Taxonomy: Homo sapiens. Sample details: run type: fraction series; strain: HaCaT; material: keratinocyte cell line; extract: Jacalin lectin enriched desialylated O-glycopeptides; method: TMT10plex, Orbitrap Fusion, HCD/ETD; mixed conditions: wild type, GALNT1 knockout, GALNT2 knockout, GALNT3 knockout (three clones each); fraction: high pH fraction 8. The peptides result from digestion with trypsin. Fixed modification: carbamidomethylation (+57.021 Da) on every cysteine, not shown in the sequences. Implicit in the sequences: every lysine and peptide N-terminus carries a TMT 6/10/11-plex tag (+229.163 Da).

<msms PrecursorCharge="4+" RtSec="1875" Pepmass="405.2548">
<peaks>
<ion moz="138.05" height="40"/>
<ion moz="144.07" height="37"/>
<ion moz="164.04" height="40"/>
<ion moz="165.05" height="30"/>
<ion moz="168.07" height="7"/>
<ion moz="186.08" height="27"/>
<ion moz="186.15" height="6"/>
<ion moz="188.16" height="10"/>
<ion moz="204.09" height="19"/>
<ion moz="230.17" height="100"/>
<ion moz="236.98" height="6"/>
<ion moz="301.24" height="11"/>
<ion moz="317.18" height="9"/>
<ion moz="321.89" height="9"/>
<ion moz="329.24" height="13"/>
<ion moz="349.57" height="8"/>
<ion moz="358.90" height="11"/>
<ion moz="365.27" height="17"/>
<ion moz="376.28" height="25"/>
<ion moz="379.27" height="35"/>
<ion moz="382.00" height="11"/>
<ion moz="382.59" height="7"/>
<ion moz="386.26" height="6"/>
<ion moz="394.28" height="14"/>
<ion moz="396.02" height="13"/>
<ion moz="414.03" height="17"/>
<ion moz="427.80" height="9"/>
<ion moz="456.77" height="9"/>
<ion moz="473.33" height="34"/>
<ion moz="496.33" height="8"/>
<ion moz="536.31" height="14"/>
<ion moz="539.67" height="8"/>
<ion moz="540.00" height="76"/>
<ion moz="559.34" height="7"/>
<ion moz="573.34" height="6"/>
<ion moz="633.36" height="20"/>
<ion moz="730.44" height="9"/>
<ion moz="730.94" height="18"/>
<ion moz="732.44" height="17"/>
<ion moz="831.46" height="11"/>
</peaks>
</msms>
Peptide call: VTKPCTPK
ID confidence: 0.85
Alternatives: none in contention
Mods: only the fixed ones; Chemical formula: C64[13C]12H131N14[15N]3O18S; Monoisotopic mass: 1616.9892 Da; Cleavages seen: 4 of 7; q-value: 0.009; Species: Homo sapiens; Observed mass: 1616.990 Da
Fragment assignments: tag ion 230.17 | a1 301.24 | b1 329.24 | y1 376.28 | b3 2+ 394.28 | y2 473.33 | parent 3+ 540.00 | b6 2+ 573.34 | y5 831.46